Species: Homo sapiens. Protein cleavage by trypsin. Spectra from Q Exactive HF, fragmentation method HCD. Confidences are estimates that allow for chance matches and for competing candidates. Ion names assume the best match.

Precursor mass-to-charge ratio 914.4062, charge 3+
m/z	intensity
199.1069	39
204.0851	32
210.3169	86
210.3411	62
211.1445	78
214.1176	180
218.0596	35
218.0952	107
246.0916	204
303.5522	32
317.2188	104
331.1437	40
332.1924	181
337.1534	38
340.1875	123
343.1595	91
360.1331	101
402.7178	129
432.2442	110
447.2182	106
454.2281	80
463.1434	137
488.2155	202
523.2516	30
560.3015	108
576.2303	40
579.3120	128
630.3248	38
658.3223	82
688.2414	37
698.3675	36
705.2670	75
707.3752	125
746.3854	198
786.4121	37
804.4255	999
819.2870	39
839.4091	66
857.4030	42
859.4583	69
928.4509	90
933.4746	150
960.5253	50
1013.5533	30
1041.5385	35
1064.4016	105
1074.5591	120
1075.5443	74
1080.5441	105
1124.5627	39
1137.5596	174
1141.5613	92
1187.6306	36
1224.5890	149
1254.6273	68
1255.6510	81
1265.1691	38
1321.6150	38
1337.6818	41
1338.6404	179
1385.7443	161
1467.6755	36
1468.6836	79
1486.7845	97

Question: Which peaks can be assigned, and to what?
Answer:
317.2188 → y(3) +GLK
432.2442 → y(4) +D
579.3120 → y(5) +F
707.3752 → y(7) +GA
804.4255 → y(8) +P
402.7178 → y(8)²⁺
933.4746 → y(9) +E
1080.5441 → y(10) +F
1137.5596 → y(11) +G
1224.5890 → y(12) +S
1338.6404 → y(13) +N
1467.6755 → y(14) +E
839.4091 → y(16)²⁺ +PL
246.0916 → b(2) +NM
360.1331 → b(3) +N
463.1434 → b(4) +C
576.2303 → b(5) +I
705.2670 → b(6) +E
1064.4016 → b(10)
786.4121 → y(8)-H2O
1321.6150 → y(13)-NH3
688.2414 → b(6)-NH3
819.2870 → b(7)-NH3
218.0952 → a(2)
211.1445 → int. PL
218.0596 → int. NC
331.1437 → int. NCI
340.1875 → int. PLE
454.2281 → int. NPLE
488.2155 → int. PGAFD

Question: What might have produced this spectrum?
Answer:
  NMNCIEMGGNPLENSGFEPGAFDGLK	99%

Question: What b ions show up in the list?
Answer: b2, b3, b4, b5, b6 and b10.